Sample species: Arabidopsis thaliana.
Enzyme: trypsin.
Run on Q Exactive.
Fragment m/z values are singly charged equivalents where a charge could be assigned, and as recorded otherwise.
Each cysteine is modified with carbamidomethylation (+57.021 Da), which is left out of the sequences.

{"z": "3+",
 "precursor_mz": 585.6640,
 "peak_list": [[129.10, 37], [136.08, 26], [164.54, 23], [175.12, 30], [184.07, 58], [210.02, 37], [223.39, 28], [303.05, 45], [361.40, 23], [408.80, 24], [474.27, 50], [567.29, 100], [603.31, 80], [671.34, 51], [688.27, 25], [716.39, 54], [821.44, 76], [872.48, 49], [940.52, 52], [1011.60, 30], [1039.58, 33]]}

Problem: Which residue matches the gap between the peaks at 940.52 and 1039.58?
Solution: gap=99.06; residue=valine (V); residue mass=99.07

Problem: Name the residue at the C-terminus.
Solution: Arginine, written R.

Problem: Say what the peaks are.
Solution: y1 175.12; y4 474.27; y5 603.31; y6 716.39; y8 872.48; y15(2+) 821.44; b6 671.34; b9 940.52; b10 1039.58

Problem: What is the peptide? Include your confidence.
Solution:
- ITNARDLVGVLEDAIR (99%)

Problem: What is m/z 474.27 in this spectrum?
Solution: m/z 474.27, ion y4, the last 4 residues (DAIR), charge 1+.